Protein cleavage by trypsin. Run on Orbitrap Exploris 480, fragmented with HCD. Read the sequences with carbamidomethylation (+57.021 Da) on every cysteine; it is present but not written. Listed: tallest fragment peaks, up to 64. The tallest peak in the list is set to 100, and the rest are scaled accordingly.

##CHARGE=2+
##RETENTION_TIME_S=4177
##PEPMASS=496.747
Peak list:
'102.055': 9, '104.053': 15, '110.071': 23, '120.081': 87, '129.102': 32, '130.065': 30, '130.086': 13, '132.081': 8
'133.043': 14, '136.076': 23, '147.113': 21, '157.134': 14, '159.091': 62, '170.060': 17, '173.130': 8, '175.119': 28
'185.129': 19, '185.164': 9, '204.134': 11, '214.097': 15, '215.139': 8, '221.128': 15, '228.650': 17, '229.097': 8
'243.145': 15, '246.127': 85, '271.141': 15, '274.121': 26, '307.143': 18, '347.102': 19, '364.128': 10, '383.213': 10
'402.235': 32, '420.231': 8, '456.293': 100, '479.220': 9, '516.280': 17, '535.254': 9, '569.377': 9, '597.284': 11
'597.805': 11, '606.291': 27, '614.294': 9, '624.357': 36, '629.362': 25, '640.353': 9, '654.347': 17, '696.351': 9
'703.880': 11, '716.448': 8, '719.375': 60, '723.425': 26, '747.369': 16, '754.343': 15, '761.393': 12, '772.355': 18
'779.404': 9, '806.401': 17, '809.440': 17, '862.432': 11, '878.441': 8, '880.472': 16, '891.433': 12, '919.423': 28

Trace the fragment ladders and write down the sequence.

Converting the precursor at m/z 496.747 (2+) to neutral mass gives 991.479 Da.

From a start of water plus a proton (19.018), the y ions read from the C-terminal end:
y1 147.113: +128.095 = K
y2 307.143: +160.030 = C(+57.02)
y3 420.231: +113.088 = L/I
y4 535.254: +115.023 = D
y5 606.291: +71.037 = A
y6 719.375: +113.084 = L/I
Whole peptide (MH+) minus the last y ion: 273.11 = a gap that fits C(+57.02) + L/I, or S + W (order open)

What the steps support is {273.11}LADLCK; they leave the rest open. L is written for L/I.

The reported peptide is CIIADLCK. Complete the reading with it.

Gap 273.11 -> C[Carbamidomethyl]I (273.115)
The peptide's calculated mass is 991.483 Da.

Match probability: 99%
Marked peaks: 129.102 y1-H2O+, 130.086 y1-NH3+, 133.043 a1+, 147.113 y1+, 246.127 a2+, 274.121 b2+, 307.143 y2+, 420.231 y3+, 535.254 y4+, 606.291 y5+, 719.375 y6+